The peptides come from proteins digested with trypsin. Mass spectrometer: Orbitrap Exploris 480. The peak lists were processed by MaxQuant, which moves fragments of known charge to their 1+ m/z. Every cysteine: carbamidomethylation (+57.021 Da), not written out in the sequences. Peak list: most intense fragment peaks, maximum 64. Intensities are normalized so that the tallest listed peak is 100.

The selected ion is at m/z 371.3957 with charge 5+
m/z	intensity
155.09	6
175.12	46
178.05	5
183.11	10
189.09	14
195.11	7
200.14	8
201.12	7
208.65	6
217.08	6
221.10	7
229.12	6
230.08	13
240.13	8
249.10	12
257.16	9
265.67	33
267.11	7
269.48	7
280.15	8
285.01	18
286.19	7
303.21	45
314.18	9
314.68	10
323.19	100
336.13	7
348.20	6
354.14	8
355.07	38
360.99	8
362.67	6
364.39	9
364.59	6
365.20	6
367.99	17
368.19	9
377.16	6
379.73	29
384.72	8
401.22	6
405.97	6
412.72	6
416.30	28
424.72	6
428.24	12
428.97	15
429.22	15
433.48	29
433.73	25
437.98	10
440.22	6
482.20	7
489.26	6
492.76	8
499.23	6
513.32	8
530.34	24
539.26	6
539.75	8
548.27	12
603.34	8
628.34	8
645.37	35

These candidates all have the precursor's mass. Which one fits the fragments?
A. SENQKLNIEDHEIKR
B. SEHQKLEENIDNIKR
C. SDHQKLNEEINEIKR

Result: B, SEHQKLEENIDNIKR.

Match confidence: 99%
Interpreted peaks: y5²⁺ = 323.19, y1 = 175.12, y2 = 303.21, y5 = 645.37, y4²⁺ = 265.67, y6²⁺ = 379.73, y3 = 416.30, y4 = 530.34, parent-NH3⁵⁺ = 367.99, a2 = 189.09, DN internal = 230.08, EH-H2O internal = 249.10, y7-NH3²⁺ = 428.24, y5-NH3²⁺ = 314.68, y4-NH3²⁺ = 257.16, y5-H2O²⁺ = 314.18, parent-NH3⁵⁺ M+1 = 368.19, y3-NH3²⁺ = 200.14, b3 = 354.14, y8-NH3²⁺ = 492.76, y5-NH3 = 628.34, y4-NH3 = 513.32, b3-H2O = 336.13, ID-CO internal = 201.12, y2-NH3 = 286.19, EH internal = 267.11, b4 = 482.20, b2 = 217.08, b9-H2O²⁺ = 539.26, y3²⁺ = 208.65, ID internal = 229.12